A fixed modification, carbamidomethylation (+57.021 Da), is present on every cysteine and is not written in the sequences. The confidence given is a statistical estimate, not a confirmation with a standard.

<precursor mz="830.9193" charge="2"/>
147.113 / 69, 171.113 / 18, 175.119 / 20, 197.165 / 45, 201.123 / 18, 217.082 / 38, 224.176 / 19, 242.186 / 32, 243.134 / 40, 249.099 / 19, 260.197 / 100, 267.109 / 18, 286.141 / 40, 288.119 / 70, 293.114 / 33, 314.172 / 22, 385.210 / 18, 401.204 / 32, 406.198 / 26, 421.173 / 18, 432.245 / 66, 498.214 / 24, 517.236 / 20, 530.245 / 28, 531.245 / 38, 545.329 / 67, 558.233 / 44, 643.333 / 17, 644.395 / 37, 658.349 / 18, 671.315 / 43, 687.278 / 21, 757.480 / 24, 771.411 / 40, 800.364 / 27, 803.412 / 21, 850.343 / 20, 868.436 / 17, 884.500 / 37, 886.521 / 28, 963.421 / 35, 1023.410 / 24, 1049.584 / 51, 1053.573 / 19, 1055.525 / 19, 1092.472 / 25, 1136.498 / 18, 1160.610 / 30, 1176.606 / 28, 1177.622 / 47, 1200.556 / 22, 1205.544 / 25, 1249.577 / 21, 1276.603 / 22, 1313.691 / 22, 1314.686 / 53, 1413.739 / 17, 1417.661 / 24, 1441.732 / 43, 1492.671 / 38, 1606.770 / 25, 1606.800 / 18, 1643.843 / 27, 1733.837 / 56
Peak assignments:
| m/z | ion |
|---|---|
| 175.119 | y1 +R |
| 498.214 | y3 +YC |
| 1023.410 | y7 |
| 1136.498 | y8 +L |
| 1249.577 | y9 +L |
| 171.113 | b2 +GL |
ID: GLIQLLCHLDYCR
Posterior probability: 90%
Formula: C72H117N21O20S2
Calculated mass: 1659.8225 Da
Mass error: +0.9 ppm
Explained intensity: 6%
Bonds covered: 6 of 12
Observed mass: 1659.824 Da
Order taken from the database: G1-L2, I3-Q4, C7-D10, Y11-C12
Probable co-eluting peptide: KLSEALELYEHQYEIVLGDLK, 3+, precursor 830.78. Ions: y1 147.113, b2 242.186, y2 260.197, y4 432.245, y5 545.329, y6 644.395, y7 757.480, y8 886.521, y9 1049.584, b12 1441.732, b14 1733.837

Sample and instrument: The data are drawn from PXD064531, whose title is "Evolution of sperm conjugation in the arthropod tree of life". Sample details: organism: Cuerna striata; material: spermatostyles (pooled from several males); extract: SDS-PAGE gel slice, in-gel tryptic digest; fraction: gel slice 3. The enzyme used for digestion was trypsin. MS used: Orbitrap Fusion Lumos.